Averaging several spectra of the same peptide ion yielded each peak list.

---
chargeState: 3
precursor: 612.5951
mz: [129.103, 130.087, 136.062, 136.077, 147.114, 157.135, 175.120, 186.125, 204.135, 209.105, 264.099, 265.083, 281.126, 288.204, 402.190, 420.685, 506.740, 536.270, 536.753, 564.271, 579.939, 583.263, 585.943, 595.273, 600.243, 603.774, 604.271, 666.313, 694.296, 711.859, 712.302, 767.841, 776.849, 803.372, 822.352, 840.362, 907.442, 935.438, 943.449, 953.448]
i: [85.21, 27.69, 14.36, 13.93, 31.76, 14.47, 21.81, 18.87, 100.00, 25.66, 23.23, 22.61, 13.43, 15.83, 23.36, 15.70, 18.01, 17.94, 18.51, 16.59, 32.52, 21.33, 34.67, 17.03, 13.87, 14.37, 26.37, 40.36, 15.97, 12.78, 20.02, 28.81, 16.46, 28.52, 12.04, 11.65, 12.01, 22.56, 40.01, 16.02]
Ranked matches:
1. RDHTS[+79.9663]DQLHAEFDGK (tentative)
2. RDHT[+79.9663]SDQLHAEFDGK (tentative)
The fragments leave the site open.
Source protein: Lysine--tRNA ligase (lysS, P0A8N3)
Fragment assignments, assuming the first:
147.114  y1 +K
204.135  y2 +G
595.273  y5 +EFD
666.313  y6 +A
803.372  y7 +H
402.190  y7++
129.103  y1-H2O
130.087  y1-NH3
186.125  y2-H2O
694.296  b6-H3PO4
822.352  b7-H3PO4
935.438  b8-H3PO4
536.753  b9-H3PO4++
767.841  b13-H3PO4++
579.939  precursor-H3PO4+++
209.105  int(HA)

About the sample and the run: This sample is of Escherichia coli origin. The technique used to fragment the peptides was HCD.